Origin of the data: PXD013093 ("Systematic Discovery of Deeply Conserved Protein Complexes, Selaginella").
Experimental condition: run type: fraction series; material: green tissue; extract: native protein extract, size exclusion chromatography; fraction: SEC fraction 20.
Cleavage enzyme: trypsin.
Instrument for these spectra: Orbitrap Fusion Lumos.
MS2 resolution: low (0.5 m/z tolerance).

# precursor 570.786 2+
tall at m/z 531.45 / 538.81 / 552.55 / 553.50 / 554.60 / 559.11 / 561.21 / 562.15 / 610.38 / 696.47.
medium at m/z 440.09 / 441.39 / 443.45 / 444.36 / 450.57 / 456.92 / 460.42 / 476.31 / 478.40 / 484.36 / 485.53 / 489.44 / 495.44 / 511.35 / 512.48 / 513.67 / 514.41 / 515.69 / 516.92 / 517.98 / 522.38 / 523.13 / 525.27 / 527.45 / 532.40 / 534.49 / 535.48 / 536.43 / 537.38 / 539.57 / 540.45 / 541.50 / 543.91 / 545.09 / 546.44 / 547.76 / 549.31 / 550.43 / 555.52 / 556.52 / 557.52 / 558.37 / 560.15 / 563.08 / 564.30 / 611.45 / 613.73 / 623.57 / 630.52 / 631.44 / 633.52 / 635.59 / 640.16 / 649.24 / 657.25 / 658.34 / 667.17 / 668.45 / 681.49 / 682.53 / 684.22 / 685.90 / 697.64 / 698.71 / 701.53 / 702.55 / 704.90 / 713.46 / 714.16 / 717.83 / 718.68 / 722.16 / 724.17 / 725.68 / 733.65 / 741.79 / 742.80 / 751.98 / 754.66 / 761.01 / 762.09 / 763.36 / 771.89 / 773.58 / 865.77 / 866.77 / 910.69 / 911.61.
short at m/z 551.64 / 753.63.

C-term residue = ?
Lysine, i.e. K.

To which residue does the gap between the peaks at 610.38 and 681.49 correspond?
It works out to 71.11, which fits alanine (A) (residue mass 71.04).

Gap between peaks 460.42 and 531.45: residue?
The residue matching the gap of 71.03 is alanine (A), residue mass 71.04.

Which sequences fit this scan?
[-17.0265]-QEAQAVANAQK, fairly high, 95%

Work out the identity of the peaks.
y4 (460.42); y5 (531.45); y6 (630.52); y7 (701.53); b5 (511.35); b6 (610.38); b7 (681.49); y5-NH3 (514.41); p-H2O 2+ (562.15); b5 M+1 (512.48); y5 M+1 (532.40); b6 M+1 (611.45)

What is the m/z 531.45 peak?
At m/z 531.45: y5, corresponding to the last 5 residues (ANAQK), charge 1+.

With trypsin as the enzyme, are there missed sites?
It has none.

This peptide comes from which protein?
DNA 3'-5' helicase (SELMODRAFT_440582, D8RCR5), residues 406 to 416.